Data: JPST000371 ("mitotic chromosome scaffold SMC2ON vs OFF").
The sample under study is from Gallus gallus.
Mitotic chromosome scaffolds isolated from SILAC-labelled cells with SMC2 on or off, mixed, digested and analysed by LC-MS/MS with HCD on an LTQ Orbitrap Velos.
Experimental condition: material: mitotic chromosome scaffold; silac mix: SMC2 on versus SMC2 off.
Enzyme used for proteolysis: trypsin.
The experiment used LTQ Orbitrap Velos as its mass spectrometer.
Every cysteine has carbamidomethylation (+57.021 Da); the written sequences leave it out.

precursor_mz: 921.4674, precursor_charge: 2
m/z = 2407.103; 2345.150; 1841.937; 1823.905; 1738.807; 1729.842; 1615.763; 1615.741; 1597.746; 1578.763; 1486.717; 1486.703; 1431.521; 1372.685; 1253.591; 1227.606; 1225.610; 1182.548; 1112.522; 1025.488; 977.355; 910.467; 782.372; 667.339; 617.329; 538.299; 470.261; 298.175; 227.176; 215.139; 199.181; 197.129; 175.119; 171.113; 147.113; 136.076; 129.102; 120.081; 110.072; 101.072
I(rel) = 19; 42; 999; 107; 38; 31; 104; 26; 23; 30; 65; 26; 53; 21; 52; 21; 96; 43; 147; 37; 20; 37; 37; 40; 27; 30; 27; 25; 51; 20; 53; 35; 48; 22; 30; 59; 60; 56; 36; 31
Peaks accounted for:
175.119	y1 +R
538.299	y4 +YLS
667.339	y5 +E
782.372	y6 +D
910.467	y7 +K
1025.488	y8 +D
1112.522	y9 +S
1225.610	y10 +L
1372.685	y11 +F
1486.717	y12 +N
1615.763	y13 +E
227.176	b2 +LL
470.261	b4 +EN
617.329	b5 +F
1597.746	y13-H2O
199.181	a2
1841.937	p
120.081	immonium F
136.076	immonium Y
Leading candidate: LLENFLSDKDEYLSR [confident]
Modifications: none
Elemental formula: C82H128N20O28
Intensity explained: 72%
Backbone bonds with an ion: 11 of 14
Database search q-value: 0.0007
Protein: Histone-lysine N-methyltransferase SUV39H2 (SUV39H2, Q5F3W5)
Protein's organism: Gallus gallus
Neutral mass: 1840.920 Da
Order not fixed by the main ion series: Y12-S14